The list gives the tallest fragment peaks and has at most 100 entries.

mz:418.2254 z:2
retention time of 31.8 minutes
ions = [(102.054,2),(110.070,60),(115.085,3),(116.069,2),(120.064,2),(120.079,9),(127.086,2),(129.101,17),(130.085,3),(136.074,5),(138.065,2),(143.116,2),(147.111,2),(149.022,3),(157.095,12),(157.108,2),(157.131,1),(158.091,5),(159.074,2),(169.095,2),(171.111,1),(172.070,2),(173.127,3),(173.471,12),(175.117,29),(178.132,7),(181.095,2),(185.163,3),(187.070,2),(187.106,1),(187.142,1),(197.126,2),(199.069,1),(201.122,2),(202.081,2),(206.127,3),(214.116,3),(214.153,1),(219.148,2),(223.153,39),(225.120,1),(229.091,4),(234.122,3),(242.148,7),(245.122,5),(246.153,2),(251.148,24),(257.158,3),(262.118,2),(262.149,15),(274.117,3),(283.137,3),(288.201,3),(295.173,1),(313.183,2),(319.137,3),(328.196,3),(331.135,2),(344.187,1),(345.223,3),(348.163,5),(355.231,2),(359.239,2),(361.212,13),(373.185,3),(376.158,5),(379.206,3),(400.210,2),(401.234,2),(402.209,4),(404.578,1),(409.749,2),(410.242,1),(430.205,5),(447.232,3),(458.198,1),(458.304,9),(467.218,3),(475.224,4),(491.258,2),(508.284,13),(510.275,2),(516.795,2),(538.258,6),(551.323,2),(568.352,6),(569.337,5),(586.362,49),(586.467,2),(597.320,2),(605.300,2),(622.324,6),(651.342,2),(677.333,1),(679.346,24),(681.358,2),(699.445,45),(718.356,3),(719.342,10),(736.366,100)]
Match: VGGNFVSR
How sure: secure
Molecular formula: C36H58N12O11; Calculated mass: 834.4348 Da; Protein: Aspartate aminotransferase, mitochondrial (H4Q32_013852, A0ABQ8LSF5); Residues: 119-126; Precursor neutral mass: 834.436 Da
Fragment ions: 120.079 is imm. F, 129.101 is a2+, 157.095 is b2+, 157.108 is y1-H2O+, 158.091 is y1-NH3+, 175.117 is y1+, 214.116 is b3+, 229.091 is internal GGN, 245.122 is y2-NH3+, 262.149 is y2+, 319.137 is internal GNF, 344.187 is y3-NH3+, 361.212 is y3+, 376.158 is internal GGNF, 447.232 is a5+, 458.198 is b5-NH3+, 475.224 is b5+, 491.258 is y4-NH3+, 508.284 is y4+, 605.300 is y5-NH3+, 622.324 is y5+, 679.346 is y6+, 718.356 is y7-H2O+, 719.342 is y7-NH3+, 736.366 is y7+
Probable second peptide in the scan: HLQLAVR (2+, m/z 418.76): 251.148 is b2+, 345.223 is y3+, 379.206 is b3+, 458.304 is y4+, 586.362 is y5+, 699.445 is y6+

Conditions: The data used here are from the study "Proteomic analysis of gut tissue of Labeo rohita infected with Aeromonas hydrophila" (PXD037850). Derived from Labeo rohita. Conditions of this sample: material: intestine tissue; treatment: vehicle (PBS injection); time: 48 hours post infection. Digest: trypsin. How were the spectra acquired? On Orbitrap Fusion, using HCD.